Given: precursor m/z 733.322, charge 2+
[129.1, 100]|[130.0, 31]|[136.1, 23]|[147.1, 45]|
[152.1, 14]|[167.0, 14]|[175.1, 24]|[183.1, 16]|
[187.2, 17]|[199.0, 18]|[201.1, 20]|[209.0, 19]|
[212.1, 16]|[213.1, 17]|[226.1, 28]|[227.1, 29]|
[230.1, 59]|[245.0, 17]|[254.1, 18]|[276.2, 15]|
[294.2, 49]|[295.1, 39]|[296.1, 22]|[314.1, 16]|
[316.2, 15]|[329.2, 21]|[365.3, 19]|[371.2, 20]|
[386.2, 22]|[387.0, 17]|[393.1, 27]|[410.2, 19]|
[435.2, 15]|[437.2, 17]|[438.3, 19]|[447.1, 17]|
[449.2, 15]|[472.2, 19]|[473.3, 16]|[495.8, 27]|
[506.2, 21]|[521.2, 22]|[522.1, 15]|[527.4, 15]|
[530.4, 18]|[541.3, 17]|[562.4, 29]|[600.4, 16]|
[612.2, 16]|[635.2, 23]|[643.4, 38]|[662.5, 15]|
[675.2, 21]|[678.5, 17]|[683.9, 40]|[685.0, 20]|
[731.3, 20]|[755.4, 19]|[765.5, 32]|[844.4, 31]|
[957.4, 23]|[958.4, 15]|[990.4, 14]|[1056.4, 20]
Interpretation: EDS[Phospho]PQSHVLVM[Oxidation]K, 95%
Mods: phosphorylation on S3 and oxidation on M11 | Elemental formula: C58H97N16O24PS | Theoretical neutral mass: 1464.6320 Da | Matched intensity: 29% | Backbone bonds with an ion: 6 of 11 | Organism: Mus musculus | Measured neutral mass: 1464.629 Da | Order not fixed by the main ion series: E1-D2, S3-P4, Q5-V8
Assigned peaks: 129.1 is y1-H2O, 294.2 is y2, 147.1 is y1, 683.9 is prec-H3PO4²⁺, 562.4 is y10-H3PO4²⁺, 227.1 is b2-H2O, 393.1 is y3, 957.4 is y8, 506.2 is y4, 245.0 is b2, 314.1 is b3-H3PO4, 276.2 is y2-H2O, 958.4 is y8+i

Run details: Origin (species): Mus musculus. MS used: Orbitrap Fusion Lumos. The fragment scans are low resolution (about ±0.5 m/z).